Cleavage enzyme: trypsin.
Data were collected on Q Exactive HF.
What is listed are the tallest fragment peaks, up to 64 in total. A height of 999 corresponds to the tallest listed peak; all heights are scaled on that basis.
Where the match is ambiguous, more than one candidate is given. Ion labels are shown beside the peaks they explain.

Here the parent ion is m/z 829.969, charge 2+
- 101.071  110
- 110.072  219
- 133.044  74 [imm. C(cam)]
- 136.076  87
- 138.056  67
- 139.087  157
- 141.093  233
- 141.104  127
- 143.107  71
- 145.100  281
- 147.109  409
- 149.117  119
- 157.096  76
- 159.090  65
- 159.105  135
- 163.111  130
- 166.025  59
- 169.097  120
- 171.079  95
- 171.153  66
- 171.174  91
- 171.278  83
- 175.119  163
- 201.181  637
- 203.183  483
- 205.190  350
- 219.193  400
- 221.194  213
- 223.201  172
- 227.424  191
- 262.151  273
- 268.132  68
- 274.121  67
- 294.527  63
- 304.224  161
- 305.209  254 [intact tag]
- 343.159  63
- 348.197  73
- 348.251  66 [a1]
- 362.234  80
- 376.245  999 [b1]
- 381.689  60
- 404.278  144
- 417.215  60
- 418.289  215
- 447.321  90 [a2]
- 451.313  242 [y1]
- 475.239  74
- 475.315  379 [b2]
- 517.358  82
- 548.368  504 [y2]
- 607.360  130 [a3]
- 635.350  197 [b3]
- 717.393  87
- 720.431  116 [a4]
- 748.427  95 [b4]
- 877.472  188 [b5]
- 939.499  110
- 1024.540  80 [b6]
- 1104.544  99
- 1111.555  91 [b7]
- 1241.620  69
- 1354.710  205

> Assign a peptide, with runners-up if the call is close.
[iTRAQ8plex]-AVC[Carbamidomethyl]LEFSPK[iTRAQ8plex]
Probability: 0.99

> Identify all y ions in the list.
y1 and y2.

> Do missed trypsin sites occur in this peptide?
Missed cleavages: none.

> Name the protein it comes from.
Eukaryotic translation initiation factor 2A (EIF2A, A0A452FUY7), residues 79 to 87; it is shared, with other genes numbering 3.

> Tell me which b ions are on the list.
b1, b2, b3, b4, b5, b6 and b7.